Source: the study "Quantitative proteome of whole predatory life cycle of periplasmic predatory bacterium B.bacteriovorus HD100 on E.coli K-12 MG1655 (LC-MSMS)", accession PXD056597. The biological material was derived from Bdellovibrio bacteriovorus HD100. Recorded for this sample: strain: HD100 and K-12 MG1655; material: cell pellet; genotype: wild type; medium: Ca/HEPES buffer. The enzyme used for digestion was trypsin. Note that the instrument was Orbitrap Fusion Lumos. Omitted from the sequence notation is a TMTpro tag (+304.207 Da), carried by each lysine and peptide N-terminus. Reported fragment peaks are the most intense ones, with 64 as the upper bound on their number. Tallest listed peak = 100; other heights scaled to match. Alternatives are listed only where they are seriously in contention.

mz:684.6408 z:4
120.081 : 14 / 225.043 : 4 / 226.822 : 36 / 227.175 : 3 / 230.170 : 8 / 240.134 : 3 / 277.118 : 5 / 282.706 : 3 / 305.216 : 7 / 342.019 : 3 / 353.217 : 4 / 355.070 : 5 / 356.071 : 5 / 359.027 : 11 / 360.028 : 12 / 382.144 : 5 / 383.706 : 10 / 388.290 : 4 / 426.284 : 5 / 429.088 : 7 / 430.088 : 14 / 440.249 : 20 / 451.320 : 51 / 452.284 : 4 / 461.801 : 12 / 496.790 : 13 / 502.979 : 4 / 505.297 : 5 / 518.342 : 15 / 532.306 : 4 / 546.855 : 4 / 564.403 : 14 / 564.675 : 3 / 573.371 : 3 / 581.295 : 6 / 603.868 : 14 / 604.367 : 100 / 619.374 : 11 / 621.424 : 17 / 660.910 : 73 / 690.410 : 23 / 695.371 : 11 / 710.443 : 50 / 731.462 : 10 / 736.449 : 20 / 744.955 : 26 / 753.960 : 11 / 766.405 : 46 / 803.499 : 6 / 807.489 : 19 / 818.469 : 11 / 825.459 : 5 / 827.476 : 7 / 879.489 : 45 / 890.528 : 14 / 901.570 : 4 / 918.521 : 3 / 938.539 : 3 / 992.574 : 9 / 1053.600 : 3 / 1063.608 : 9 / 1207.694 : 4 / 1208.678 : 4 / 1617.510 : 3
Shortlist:
* KNAIGDIVSM[Oxidation]FEANGLK 90%
Modifications: oxidation on M10
Molecular formula: C103[13C]21H206N24[15N]6O35S
Precursor mass error: -6.1 ppm
Intensity explained: 49%
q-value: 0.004
Source protein: Nucleoside diphosphate kinase (ndk, Q6MGU4)
Protein positions: 17-33
Protein's organism: Bdellovibrio bacteriovorus
Measured neutral mass: 2734.534 Da
Peak labels:
451.320: y1
564.403: y2
282.706: y2++
621.424: y3
426.284: b2++
461.801: b3++
518.342: b4++
546.855: b5++
604.367: b6++
660.910: b7++
710.443: b8++
753.960: b9++
827.476: b10++
918.521: y6-NH3
744.955: b9-H2O++
818.469: b10-H2O++
277.118: int(FE)
382.144: int(SM[Oxidation]F)
120.081: imm(F)
305.216: cleaved tag